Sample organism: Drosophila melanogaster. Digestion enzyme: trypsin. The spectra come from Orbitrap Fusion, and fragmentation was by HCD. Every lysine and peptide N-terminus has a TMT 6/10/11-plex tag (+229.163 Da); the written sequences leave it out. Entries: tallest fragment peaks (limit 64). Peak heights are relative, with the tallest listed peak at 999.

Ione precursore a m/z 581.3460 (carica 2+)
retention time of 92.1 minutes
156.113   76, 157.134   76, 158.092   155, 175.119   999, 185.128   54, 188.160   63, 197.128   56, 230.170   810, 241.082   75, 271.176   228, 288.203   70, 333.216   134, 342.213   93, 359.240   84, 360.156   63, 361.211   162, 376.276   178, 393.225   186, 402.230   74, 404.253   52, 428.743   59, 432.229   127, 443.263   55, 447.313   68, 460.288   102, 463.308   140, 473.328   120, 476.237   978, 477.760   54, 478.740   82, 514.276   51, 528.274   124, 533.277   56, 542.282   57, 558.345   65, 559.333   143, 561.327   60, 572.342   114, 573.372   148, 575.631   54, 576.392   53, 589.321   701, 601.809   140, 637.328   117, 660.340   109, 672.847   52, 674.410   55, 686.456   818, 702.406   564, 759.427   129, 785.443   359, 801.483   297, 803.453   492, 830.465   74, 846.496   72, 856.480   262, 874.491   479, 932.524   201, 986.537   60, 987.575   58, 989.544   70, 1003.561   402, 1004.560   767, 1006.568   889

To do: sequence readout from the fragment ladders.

The precursor m/z of 581.3460 at charge 2+ translates to a neutral mass of 1160.677 Da.

y ladder (C-terminus first), start = water + proton (19.018):
y1 175.119: +156.101 = R
y2 288.203: +113.084 = L/I
y3 359.240: +71.037 = A
y4 460.288: +101.048 = T
y5 573.372: +113.084 = L/I
y6 686.456: +113.084 = L/I
y7 801.483: +115.027 = D
Whole peptide (MH+) minus the last y ion: 360.20 = M with the terminal +229.16

b ladder, starting at 1.007 for a proton, read from the N-terminus:
b1 361.211: +360.204 = M with the terminal +229.16
b2 476.237: +115.026 = D
b3 589.321: +113.084 = L/I
b4 702.406: +113.085 = L/I
b5 803.453: +101.047 = T
b6 874.491: +71.038 = A
b7 987.575: +113.084 = L/I
From the final b ion to the whole peptide (MH+ minus water): 156.10 = R

MDILTAIR matches; calculated mass 1160.679 Da. Caveat: nothing in these steps tells L from I.

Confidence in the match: 0.99
Fragment ions: y1 175.119, b2 476.237, y6 686.456, whole tag 230.170, b3 589.321, b4 702.406, b5 803.453, b6 874.491, b5-H2O 785.443, y7 801.483, b6-H2O 856.480, y2-NH3 271.176, b1 361.211, y1-NH3 158.092, y5 573.372, a1 333.216, prec-H2O^2 572.342, y4 460.288, y3-NH3 342.213, y3 359.240, internal AI-CO 157.134, a6 846.496, y2 288.203, a3 561.327, b7 987.575, a4 674.410, y4-NH3 443.263, internal AI 185.128